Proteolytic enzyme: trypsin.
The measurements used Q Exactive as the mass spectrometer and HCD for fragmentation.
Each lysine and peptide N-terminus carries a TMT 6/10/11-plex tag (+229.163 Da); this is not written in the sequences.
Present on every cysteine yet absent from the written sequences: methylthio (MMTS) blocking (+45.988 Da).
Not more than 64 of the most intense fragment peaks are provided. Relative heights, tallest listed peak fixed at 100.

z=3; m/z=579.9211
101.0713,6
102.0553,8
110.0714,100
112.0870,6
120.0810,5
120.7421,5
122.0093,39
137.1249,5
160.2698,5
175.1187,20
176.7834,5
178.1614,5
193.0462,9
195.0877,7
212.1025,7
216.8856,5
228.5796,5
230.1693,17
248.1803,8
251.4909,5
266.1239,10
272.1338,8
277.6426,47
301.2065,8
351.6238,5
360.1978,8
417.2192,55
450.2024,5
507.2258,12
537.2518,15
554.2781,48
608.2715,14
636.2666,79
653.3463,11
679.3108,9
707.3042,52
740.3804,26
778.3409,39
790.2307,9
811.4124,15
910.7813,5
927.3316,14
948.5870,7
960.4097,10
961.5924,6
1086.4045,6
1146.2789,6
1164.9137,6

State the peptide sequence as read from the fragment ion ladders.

The precursor appears at m/z 579.9211 with charge 3+; its neutral mass is 1736.741 Da.

Take water plus a proton (19.018) as the start and read the y series from the C-terminus:
y1 175.1187: +156.1009 = R
y3 360.1978: +185.0791 = possibly A + N, or G + Q (order not shown)
y4 417.2192: +57.0214 = G
y5 554.2781: +137.0589 = H
y6 653.3463: +99.0682 = V
y7 740.3804: +87.0341 = S
y8 811.4124: +71.0320 = A
y9 960.4097: +148.9973 = C(+45.99)
Whole peptide (MH+) minus the last y ion: 777.34 = an unassigned stretch

b ions in order from the N-terminus, measured from a proton (1.007):
b1 301.2065: +300.1992 = A with the terminal +229.16
b2 450.2024: +148.9959 = C(+45.99)
b3 507.2258: +57.0234 = G
b4 636.2666: +129.0408 = E
b5 707.3042: +71.0376 = A
b6 778.3409: +71.0367 = A
b7 927.3316: +148.9907 = C(+45.99)

These steps get as far as ACGEAACASVHG[185.0791]R, leaving the gaps open.

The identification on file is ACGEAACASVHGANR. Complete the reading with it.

The gap of 185.0791 is AN, calculated 185.080.
Whole peptide: calculated 1736.742 Da, measured 1736.741.

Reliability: near certain
Fragment annotation: imm(E) (102.0553), imm(H) (110.0714), imm(R-NH3) (112.0870), y1 (175.1187), int(HG) (195.0877), cleaved tag (230.1693), int(HGA) (266.1239), y2-NH3 (272.1338), y5^2 (277.6426), b1 (301.2065), y3 (360.1978), y4 (417.2192), b2 (450.2024), b3 (507.2258), y5-NH3 (537.2518), y5 (554.2781), a4 (608.2715), b4 (636.2666), y6 (653.3463), a5 (679.3108), b5 (707.3042), y7 (740.3804), b6 (778.3409), y8 (811.4124), b7 (927.3316), y9 (960.4097)